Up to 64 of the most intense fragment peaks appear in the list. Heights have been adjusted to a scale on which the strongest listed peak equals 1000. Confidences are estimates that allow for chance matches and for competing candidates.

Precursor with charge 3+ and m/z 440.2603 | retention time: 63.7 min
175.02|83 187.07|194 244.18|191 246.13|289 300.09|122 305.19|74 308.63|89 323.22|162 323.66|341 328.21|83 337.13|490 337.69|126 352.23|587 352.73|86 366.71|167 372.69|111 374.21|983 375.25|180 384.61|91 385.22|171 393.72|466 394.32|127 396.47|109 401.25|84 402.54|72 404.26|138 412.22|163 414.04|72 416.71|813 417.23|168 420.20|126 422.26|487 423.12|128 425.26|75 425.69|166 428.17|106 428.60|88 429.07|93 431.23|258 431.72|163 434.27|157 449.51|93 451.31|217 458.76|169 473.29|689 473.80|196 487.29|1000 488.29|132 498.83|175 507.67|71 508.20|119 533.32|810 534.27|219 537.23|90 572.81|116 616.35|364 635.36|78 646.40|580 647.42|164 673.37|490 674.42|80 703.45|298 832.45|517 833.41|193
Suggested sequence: (tmtpro)-VELGEIQAR
Reliability: 99%
Modifications: a TMTpro tag on the N-terminus | Calculated monoisotopic mass: 1317.7577 Da | Organism: Streptomyces formicae | Measured neutral mass: 1317.759 Da | Stretches of unproven order: none
Identified fragments: 175.02 y1, 244.18 y4++, 246.13 y2, 308.63 y5++, 337.13 y6++, 352.23 b4++, 374.21 y3, 375.25 y3 M+1, 393.72 y7++, 404.26 b1, 416.71 b5++, 434.27 precursor-H2O+++, 473.29 b6++, 487.29 y4, 488.29 y4 M+1, 533.32 b2, 534.27 b2 M+1, 537.23 b7++, 572.81 b8++, 616.35 y5, 646.40 b3, 647.42 b3 M+1, 673.37 y6, 674.42 y6 M+1, 703.45 b4, 832.45 b5, 833.41 b5 M+1

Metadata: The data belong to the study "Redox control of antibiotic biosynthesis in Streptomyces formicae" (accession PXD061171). The specimen is from Streptomyces formicae. Experimental condition: material: whole-cell biomass; medium: SFM agar; time: 5 days growth. Proteins were digested with trypsin. Recorded with CID fragmentation (instrument: Orbitrap Eclipse). The fragment scans are low resolution (about ±0.5 m/z).